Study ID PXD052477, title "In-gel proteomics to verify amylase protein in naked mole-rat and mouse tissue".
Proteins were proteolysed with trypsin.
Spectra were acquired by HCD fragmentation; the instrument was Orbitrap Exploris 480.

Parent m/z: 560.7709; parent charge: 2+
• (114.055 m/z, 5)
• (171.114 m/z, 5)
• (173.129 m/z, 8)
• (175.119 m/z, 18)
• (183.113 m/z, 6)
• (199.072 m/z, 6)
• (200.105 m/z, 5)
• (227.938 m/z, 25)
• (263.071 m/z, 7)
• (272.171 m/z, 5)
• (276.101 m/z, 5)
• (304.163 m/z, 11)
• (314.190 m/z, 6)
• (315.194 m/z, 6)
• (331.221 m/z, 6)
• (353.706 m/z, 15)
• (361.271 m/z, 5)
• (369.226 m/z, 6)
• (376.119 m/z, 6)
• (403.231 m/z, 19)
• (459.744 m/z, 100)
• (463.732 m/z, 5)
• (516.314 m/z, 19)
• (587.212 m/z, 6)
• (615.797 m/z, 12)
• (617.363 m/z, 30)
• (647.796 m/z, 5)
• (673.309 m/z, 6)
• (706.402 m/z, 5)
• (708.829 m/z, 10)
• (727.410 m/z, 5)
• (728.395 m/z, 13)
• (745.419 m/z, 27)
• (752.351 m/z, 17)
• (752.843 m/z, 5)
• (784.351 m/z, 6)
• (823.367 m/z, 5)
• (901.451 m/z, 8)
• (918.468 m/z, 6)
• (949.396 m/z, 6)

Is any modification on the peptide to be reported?
Yes. On the peptide: acetylation on the N-terminus and oxidation on M3.

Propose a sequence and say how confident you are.
[Acetyl]-ADM[Oxidation]QTLVER
Conf.: 99%

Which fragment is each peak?
617.36 y5; 745.42 y6; 516.31 y4; 403.23 y3; 175.12 y1; 728.40 y6-17; 304.16 y2; 376.12 b3; 587.21 b5-18; 727.41 y6-18; 114.06 b1

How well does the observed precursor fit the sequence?
Theoretical m/z = 560.7688, thus error = +3.8 ppm.

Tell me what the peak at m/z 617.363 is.
Peak m/z 617.363 -> y5: the last 5 residues (TLVER), charge 1+.

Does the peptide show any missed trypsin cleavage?
None present.